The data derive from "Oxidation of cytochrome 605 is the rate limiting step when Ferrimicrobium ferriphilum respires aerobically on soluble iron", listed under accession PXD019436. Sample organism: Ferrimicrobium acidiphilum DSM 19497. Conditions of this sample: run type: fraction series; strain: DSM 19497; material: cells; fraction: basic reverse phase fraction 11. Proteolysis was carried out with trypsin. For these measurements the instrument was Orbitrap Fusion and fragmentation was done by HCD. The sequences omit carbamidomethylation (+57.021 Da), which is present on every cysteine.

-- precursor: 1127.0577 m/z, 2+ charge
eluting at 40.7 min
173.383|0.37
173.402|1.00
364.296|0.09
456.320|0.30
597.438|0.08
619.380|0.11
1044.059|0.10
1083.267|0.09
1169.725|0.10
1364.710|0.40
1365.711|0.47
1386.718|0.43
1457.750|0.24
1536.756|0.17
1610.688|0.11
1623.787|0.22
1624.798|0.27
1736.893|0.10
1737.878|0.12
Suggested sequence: GQALM(ox)LSGDPQ(deam)GDSLFYPIVK
Probability correct: 0.80
Ion assignments:
173.383|0.37 <none>
173.402|1.00 <none>
364.296|0.09 <none>
456.320|0.30 <y4>
597.438|0.08 <none>
619.380|0.11 <y5>
1044.059|0.10 <none>
1083.267|0.09 <none>
1169.725|0.10 <none>
1364.710|0.40 <y12>
1365.711|0.47 <y12 M+1>
1386.718|0.43 <none>
1457.750|0.24 <none>
1536.756|0.17 <y14>
1610.688|0.11 <none>
1623.787|0.22 <y15>
1624.798|0.27 <y15 M+1>
1736.893|0.10 <y16>
1737.878|0.12 <none>